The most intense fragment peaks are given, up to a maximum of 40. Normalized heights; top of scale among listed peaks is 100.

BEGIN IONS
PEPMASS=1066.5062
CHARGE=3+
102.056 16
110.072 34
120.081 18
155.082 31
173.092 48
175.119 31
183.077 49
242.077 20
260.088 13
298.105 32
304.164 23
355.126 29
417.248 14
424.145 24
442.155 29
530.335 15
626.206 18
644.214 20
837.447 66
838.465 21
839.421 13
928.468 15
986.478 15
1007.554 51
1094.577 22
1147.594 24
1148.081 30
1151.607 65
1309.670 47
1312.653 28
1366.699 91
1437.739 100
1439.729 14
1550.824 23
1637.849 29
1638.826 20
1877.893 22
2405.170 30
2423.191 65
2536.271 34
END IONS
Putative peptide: EADGSDSLEGFVLCHSIAGGTGSGLGSYLLER, probability 99%
Mods: none | Formula: C136H213N37O50S | Theoretical neutral mass: 3196.4983 Da | Mass error: -0.5 ppm | Measured neutral mass: 3196.497 Da
Marked peaks:
- 102.06: a1
- 110.07: H immonium
- 120.08: F immonium
- 173.09: a2
- 175.12: y1
- 183.08: b2-18
- 242.08: int. DGS-18
- 260.09: int. DGS
- 298.11: b3-18
- 304.16: y2
- 355.13: b4-18
- 417.25: y3
- 442.16: b5-18
- 530.34: y4
- 644.21: b7-18
- 837.45: y7
- 1007.55: y9
- 1094.58: y10
- 1147.59: y23^2
- 1151.61: y11
- 1309.67: y13
- 1366.70: y14
- 1437.74: y15
- 1550.82: y16
- 1637.85: y17
- 1877.89: y19
- 2405.17: y24-18
- 2423.19: y24
- 2536.27: y25

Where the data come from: Sample species: Homo sapiens. Recorded for this sample: strain: MCF7; material: whole cell lysate; extract: affinity pull-down on immobilised UNC0965 (biotinylated UNC0638). The protease used was trypsin. Data acquired on Q Exactive. Peaks come from MaxQuant's processed lists, in which most multiply charged fragments are given as 1+.